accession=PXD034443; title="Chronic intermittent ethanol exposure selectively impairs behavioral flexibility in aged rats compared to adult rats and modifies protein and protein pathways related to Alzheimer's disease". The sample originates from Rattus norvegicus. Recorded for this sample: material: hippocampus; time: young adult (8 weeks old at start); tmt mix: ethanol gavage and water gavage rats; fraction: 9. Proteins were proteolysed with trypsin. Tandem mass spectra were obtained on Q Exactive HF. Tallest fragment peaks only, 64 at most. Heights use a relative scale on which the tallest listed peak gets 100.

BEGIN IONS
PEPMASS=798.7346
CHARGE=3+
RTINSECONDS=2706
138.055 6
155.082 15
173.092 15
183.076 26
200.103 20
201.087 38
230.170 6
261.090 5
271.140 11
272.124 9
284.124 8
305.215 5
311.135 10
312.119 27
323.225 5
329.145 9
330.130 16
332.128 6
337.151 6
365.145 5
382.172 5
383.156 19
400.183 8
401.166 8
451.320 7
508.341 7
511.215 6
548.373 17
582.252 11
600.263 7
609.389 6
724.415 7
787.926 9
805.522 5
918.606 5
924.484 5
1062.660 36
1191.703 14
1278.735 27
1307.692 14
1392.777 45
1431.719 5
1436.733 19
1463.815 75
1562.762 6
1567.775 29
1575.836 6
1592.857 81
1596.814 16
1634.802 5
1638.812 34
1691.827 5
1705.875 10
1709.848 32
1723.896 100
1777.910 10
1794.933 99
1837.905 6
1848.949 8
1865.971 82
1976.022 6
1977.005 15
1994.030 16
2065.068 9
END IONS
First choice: EAEAQAAMEANSEGSLTRPK[TMTpro] - 0.99
Modifications: a TMTpro tag on K20; Calculated mass: 2393.1817 Da; Error: +0.1 ppm; Bond coverage: 16 of 19
Peak labels:
173.092 a2
183.076 b2-18
200.103 int(AQ)
201.087 b2
261.090 int(ME)
271.140 int(AQA)
272.124 int(AEA)
305.215 intact tag
311.135 int(EAQ-18)
312.119 b3-18
329.145 int(EAQ)
330.130 b3
332.128 int(AME)
383.156 b4-18
400.183 int(AEAQ)
401.166 b4
451.320 y1
511.215 b5-18
548.373 y2
582.252 b6-18
600.263 b6
787.926 y12-18^2
805.522 y4
918.606 y5
924.484 y15-18^2
1062.660 y7
1191.703 y8
1278.735 y9
1392.777 y10
1463.815 y11
1575.836 y12-17
1592.857 y12
1705.875 y13-18
1723.896 y13
1777.910 y14-17
1794.933 y14
1848.949 y15-17
1865.971 y15
1976.022 y16-18
1977.005 y16-17
1994.030 y16
2065.068 y17